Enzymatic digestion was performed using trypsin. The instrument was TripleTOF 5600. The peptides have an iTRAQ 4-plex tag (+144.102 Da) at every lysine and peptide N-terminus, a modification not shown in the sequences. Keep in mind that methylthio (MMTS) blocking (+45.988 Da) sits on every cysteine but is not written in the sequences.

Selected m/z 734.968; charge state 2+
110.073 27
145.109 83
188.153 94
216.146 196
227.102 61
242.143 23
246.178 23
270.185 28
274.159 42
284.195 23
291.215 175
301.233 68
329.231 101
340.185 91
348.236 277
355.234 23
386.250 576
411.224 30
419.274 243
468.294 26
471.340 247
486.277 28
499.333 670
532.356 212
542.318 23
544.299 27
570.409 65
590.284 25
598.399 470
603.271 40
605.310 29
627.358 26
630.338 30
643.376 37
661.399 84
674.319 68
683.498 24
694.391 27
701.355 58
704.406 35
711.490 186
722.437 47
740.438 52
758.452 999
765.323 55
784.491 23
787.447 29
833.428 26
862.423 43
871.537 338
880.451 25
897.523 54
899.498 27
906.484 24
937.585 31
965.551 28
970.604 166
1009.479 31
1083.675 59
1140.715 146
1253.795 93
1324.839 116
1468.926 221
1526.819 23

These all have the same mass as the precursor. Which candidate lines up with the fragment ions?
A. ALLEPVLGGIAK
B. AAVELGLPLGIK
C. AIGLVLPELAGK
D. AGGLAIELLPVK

Answer: C
How many b and y ions does each candidate match? 7 for A, 5 for B, 17 for C and 3 for D.

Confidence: confident, 99%
Identified fragments: {"cleaved tag": 145.109, "a1": 188.153, "b1": 216.146, "internal-PE": 227.102, "internal-IGL": 284.195, "y1": 291.215, "a2": 301.233, "b2": 329.231, "internal-LPE": 340.185, "y2": 348.236, "b3": 386.250, "internal-PELA": 411.224, "y3": 419.274, "a4": 471.340, "b4": 499.333, "y4": 532.356, "a5": 570.409, "b5": 598.399, "y5": 661.399, "b6": 711.490, "y6-H2O": 740.438, "y6": 758.452, "y7": 871.537, "b8": 937.585, "y8": 970.604, "y10": 1140.715, "y11": 1253.795, "precursor": 1468.926}